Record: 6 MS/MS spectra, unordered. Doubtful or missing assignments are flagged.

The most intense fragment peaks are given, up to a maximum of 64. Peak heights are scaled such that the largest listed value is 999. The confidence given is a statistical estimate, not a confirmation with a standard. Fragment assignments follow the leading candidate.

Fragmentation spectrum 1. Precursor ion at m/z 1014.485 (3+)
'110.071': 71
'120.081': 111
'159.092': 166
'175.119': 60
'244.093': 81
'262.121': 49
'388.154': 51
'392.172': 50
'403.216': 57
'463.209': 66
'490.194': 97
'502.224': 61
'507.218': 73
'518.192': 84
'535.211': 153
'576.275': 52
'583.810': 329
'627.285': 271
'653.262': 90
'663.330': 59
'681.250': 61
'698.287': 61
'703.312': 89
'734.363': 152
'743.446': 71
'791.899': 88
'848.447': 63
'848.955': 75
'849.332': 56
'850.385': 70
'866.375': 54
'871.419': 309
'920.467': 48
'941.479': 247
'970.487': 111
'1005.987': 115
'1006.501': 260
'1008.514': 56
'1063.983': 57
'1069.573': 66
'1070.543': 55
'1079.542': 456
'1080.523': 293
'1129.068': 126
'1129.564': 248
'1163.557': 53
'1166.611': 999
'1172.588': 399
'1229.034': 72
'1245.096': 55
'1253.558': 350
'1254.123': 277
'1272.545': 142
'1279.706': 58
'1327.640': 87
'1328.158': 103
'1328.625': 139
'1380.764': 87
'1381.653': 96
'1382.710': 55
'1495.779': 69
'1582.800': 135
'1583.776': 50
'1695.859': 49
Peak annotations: 175.12 [y1], 392.17 [y3], 463.21 [y4], 663.33 [y6], 734.36 [y7], 871.42 [y8], 970.49 [y9], 1069.57 [y10], 1166.61 [y11], 583.81 [y11 2+], 1279.71 [y12], 1380.76 [y13], 1495.78 [y14], 1582.80 [y15], 791.90 [y15 2+], 1695.86 [y16], 848.45 [y16 2+], 941.48 [y18 2+], 1005.99 [y19 2+], 1079.54 [y20 2+], 1129.07 [y21 2+], 1172.59 [y22 2+], 1254.12 [y23 2+], 1327.64 [y24 2+], 388.15 [b4], 535.21 [b5], 698.29 [b6], 1070.54 [y20-H2O 2+], 1163.56 [y22-H2O 2+], 1245.10 [y23-H2O 2+], 518.19 [b5-NH3], 681.25 [b6-NH3], 866.38 [b8-H2O], 507.22 [a5], 244.09 [EN internal], 262.12 [NF internal], 110.07 [imm H], 120.08 [imm F], 848.96 [y16 2+ isotope], 1129.56 [y21 2+ isotope]
Putative peptide: GSENFYSVFEGELSDTIPVVHASIAGC(+57.02)R (prob. 99%)
Calculated monoisotopic mass: 3040.4237 Da | Backbone bonds with an ion: 21 of 27 | Protein match: Eukaryotic translation initiation factor 6 (EIF6, P56537)

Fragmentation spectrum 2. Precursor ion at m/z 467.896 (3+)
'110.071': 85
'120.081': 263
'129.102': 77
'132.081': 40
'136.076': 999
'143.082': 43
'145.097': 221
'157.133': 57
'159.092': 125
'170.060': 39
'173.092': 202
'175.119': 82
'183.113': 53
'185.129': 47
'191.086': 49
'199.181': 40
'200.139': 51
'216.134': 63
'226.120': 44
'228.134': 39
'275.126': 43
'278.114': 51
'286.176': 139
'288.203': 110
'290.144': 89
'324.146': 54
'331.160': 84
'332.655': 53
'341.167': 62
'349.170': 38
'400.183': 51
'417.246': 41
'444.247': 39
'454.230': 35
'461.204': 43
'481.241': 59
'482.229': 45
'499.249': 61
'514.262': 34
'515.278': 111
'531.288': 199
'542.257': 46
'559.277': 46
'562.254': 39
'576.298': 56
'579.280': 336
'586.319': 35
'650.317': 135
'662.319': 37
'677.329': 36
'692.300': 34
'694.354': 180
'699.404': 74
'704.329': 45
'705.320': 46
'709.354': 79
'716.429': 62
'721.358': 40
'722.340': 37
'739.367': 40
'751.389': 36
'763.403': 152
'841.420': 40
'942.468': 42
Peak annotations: 349.17 [y3], 576.30 [y5], 739.37 [y6], 228.13 [b2], 400.18 [b4], 499.25 [b5], 662.32 [b6], 129.10 [y1-H2O], 216.13 [y2-H2O], 331.16 [y3-H2O], 444.25 [y4-H2O], 559.28 [y5-NH3], 721.36 [y6-H2O], 722.34 [y6-NH3], 481.24 [b5-H2O], 482.23 [b5-NH3], 200.14 [a2], 136.08 [imm Y]
Putative peptide: QVDGVYYNLDSK as its M+1 isotope (prob. 99%)
Calculated monoisotopic mass: 1399.6620 Da | Backbone bonds with an ion: 6 of 11 | Protein match: Josephin-2 (JOSD2, Q8TAC2)

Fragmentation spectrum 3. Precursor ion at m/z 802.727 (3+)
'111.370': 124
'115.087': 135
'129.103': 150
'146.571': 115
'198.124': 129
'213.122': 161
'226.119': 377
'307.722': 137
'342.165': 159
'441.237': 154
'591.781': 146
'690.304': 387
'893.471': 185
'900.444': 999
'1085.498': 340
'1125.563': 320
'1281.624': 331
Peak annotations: 690.30 [y6], 900.44 [y8], 1125.56 [y10], 213.12 [b2], 342.17 [b3], 441.24 [b4], 1085.50 [b9], 591.78 [b10 2+], 1281.62 [b11], 198.12 [PQ-CO internal], 226.12 [PQ internal]
Putative peptide: (+26.02)-VSEVEEEKEPVPQPLPSDDTR (prob. 35%); or another sequence or form (prob. 65%)

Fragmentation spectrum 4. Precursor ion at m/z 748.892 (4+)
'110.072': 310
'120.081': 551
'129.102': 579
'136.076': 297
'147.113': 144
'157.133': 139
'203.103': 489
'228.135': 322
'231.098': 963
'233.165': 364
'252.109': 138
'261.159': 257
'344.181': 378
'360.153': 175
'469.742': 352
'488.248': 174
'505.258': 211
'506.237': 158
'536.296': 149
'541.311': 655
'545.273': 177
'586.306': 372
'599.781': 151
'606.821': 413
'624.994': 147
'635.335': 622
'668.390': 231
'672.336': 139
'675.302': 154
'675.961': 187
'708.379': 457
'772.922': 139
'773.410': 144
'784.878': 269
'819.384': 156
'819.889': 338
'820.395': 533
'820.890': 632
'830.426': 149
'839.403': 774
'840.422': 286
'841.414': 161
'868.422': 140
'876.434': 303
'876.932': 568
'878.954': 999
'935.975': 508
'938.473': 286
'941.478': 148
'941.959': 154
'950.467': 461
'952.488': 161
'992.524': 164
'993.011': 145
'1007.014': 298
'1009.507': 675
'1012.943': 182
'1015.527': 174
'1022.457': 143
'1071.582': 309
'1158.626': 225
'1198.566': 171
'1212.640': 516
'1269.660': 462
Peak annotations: 541.31 [y5], 1212.64 [y11], 606.82 [y11 2+], 772.92 [y13 2+], 830.43 [y14 2+], 878.95 [y15 2+], 586.31 [y15 3+], 935.98 [y16 2+], 992.52 [y17 2+], 952.49 [y25 3+], 252.11 [b2], 708.38 [b6], 839.40 [b7], 938.47 [b8], 469.74 [b8 2+], 1009.51 [b9], 505.26 [b9 2+], 344.18 [ITE internal], 360.15 [PDF internal], 545.27 [PDFK(+57.02) internal], 672.34 [PPADYK internal], 110.07 [imm H], 120.08 [imm F], 136.08 [imm Y]
Putative peptide: HNLITEMVALNPDFK(+57.02)PPADYKPPATR (prob. 10%); or HNLITEMVALNPDFKPPADYK(+57.02)PPATR (prob. 10%); or HNLITEMVALNPDFKPPAD(+57.02)YKPPATR (prob. 10%); or another sequence or form (prob. 70%)
The doubt is over which residue is modified.

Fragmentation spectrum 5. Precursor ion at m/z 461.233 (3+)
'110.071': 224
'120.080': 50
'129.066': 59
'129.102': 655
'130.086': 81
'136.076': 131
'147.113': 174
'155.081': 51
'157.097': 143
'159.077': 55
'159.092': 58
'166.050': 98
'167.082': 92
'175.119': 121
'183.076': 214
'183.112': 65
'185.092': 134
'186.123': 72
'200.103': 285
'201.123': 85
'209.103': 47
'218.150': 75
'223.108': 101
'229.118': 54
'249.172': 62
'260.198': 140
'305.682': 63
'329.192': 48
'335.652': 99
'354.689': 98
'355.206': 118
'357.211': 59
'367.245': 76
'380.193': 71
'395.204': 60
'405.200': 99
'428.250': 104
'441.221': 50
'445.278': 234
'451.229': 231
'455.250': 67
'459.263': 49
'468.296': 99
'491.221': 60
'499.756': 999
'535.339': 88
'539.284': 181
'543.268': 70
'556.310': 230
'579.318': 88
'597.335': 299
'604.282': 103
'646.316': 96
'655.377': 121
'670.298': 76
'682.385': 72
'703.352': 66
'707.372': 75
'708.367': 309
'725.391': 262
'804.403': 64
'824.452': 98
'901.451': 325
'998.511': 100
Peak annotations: 175.12 [y1], 441.22 [y3], 604.28 [y4], 703.35 [y5], 804.40 [y6], 901.45 [y7], 451.23 [y7 2+], 998.51 [y8], 499.76 [y8 2+], 543.27 [y9 2+], 200.10 [b2], 183.08 [b2-NH3], 579.32 [PSPPTV internal], 110.07 [imm H], 136.08 [imm Y]
Putative peptide: AQPSPPTVYHER (prob. 99%)
Calculated monoisotopic mass: 1380.6786 Da | Backbone bonds with an ion: 9 of 11 | Protein match: Josephin-2 (JOSD2, Q8TAC2)

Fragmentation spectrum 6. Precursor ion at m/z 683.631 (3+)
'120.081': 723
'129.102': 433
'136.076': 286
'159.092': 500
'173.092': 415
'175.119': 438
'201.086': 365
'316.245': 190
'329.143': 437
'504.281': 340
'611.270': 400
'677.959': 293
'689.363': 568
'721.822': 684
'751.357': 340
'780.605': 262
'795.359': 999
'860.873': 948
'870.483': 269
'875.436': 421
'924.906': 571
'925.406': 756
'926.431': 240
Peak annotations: 175.12 [y1], 504.28 [y4], 689.36 [y6], 875.44 [y7], 721.82 [y12 2+], 795.36 [y13 2+], 860.87 [y14 2+], 924.91 [y15 2+], 201.09 [b2], 329.14 [b3], 173.09 [a2], 677.96 [precursor-NH3 3+], 120.08 [imm F], 159.09 [imm W], 925.41 [y15 2+ isotope]
Putative peptide: AEQMFGEMEVWNAISER + a sodium ion in place of a proton (+21.982 Da) (site open) (prob. 90%)
Protein match: Pre-mRNA-processing factor 40 homolog A (PRPF40A, O75400)

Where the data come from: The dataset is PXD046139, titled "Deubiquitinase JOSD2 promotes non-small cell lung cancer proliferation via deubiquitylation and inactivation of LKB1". The sample was prepared from Homo sapiens. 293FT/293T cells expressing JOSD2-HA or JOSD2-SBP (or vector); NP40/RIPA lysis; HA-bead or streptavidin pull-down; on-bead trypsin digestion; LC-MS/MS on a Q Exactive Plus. Recorded for this sample: material: cell lysate affinity pull-down. Digestion of the proteins employed trypsin. The peptide ions were fragmented by HCD; the mass spectrometer was Q Exactive Plus.